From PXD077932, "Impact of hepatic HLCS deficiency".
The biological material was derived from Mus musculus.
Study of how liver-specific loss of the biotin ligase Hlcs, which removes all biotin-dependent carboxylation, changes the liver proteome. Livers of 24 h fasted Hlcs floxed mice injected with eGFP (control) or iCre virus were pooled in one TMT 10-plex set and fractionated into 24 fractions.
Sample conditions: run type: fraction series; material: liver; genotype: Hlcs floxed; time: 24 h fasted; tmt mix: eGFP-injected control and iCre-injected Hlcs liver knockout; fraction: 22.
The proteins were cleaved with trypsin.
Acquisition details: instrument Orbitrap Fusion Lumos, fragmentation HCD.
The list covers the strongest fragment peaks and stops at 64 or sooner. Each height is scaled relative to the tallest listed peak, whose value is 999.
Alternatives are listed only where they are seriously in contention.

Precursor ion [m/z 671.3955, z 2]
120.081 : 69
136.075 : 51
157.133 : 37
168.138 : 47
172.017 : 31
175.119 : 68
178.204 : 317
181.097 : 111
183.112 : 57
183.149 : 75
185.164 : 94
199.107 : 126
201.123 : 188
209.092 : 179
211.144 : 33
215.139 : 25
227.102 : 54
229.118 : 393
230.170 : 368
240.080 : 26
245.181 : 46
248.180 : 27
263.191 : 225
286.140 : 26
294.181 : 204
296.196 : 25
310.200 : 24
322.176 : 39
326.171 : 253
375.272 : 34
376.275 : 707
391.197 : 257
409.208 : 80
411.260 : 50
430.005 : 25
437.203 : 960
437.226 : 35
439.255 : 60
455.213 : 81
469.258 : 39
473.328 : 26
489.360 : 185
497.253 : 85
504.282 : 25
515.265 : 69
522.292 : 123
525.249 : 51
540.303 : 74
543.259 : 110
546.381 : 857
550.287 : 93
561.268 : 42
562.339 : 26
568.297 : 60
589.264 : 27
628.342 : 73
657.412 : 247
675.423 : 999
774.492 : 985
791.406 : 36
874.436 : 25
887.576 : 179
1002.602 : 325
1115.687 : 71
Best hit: EPIDIVEGIK(tmt) (99%)
PTMs: a TMT 6/10/11-plex tag on K10; Calculated monoisotopic mass: 1340.7754 Da; Share of listed intensity explained: 74%; Bond coverage: 8 of 9; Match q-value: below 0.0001; Source protein: Succinate--CoA ligase [ADP-forming] subunit beta, mitochondrial (Sucla2, Q9Z2I9); Taxon: Mus musculus; Measured neutral mass: 1340.776 Da; Residues whose order the peaks leave open: E1-P2
Annotated peaks: internal PI-CO 183.149, a2 199.107, internal ID-CO 201.123, b2-H2O 209.092, internal PI 211.144, b2 227.102, internal ID 229.118, intact tag 230.170, internal VEG 286.140, b3-H2O 322.176, internal PID 326.171, y1 376.275, b4-H2O 437.203, internal PIDI 439.255, b4 455.213, y2 489.360, a5 540.303, y3 546.381, b5-H2O 550.287, b5 568.297, y4-H2O 657.412, y4 675.423, y5 774.492, y6 887.576, y7 1002.602, y8 1115.687